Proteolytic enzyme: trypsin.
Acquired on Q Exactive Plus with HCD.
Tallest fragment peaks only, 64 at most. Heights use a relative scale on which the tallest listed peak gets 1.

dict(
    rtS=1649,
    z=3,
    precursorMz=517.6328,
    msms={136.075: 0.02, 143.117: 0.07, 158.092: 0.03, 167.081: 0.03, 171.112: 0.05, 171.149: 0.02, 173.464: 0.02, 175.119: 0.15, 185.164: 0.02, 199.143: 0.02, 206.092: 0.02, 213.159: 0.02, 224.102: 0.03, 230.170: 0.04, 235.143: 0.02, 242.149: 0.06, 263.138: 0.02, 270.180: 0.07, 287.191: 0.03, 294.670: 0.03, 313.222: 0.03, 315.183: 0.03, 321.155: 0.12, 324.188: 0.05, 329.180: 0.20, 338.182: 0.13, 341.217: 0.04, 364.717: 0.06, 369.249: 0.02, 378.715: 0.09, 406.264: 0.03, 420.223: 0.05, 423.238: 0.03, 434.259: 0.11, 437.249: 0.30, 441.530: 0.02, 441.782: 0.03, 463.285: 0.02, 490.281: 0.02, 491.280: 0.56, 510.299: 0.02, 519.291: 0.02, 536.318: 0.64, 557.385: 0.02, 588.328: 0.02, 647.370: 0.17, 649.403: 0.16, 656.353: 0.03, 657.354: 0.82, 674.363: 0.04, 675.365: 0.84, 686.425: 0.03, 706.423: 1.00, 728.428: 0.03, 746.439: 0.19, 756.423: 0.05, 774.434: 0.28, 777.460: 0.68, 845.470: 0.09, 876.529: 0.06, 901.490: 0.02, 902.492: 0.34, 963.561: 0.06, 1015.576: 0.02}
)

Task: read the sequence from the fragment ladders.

The precursor at m/z 517.6328 with charge 3+ has a neutral mass of 1549.877 Da.

Reading from the C-terminal end, the y series starts at water plus a proton (19.018):
y1 175.119: +156.101 = R
y2 338.182: +163.063 = Y
y3 437.249: +99.067 = V
y4 536.318: +99.069 = V
y5 649.403: +113.085 = L/I
y6 706.423: +57.020 = G
y7 777.460: +71.037 = A
y8 876.529: +99.069 = V
y9 963.561: +87.032 = S
MH+ - last y ion: 587.32 = residues not identified by this step

b series, N-terminal residue first, counted from a proton (1.007):
b1 287.191: +286.184 = G with the terminal +229.16
b2 434.259: +147.068 = F
b3 491.280: +57.021 = G
b4 588.328: +97.048 = P
b5 675.365: +87.037 = S
b6 774.434: +99.069 = V
b7 845.470: +71.036 = A
b8 902.492: +57.022 = G
b9 1015.576: +113.084 = L/I

The peptide that matches is [TMT6plex]-GFGPSVAGIVVYR, with a calculated mass of 1549.882 Da. These steps cannot tell L from I.

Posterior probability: 99%
Peak annotations: y(6) 706.423, b(5) 675.365, b(5)-H2O 657.354, y(7) 777.460, y(4) 536.318, b(3) 491.280, b(8) 902.492, y(3) 437.249, b(6) 774.434, a(6) 746.439, a(5) 647.370, y(5) 649.403, y(1) 175.119, y(2) 338.182, y(2)-NH3 321.155, b(2) 434.259, b(7) 845.470, internal-VA-CO 143.117, internal-GIV 270.180, internal-AGI 242.149, y(8) 876.529, y(9) 963.561, y(3)-NH3 420.223, b(6)-H2O 756.423, internal-VA 171.112, internal-VAGI 341.217, whole tag 230.170, b(1) 287.191, a(2) 406.264, y(1)-NH3 158.092, imm Y 136.075, internal-VY-CO 235.143, internal-IV-CO 185.164, b(9) 1015.576, internal-VV-CO 171.149, y(4)-NH3 519.291, internal-IV 213.159, internal-GIVV 369.249, internal-VV 199.143, internal-VY 263.138, b(4) 588.328, a(3) 463.285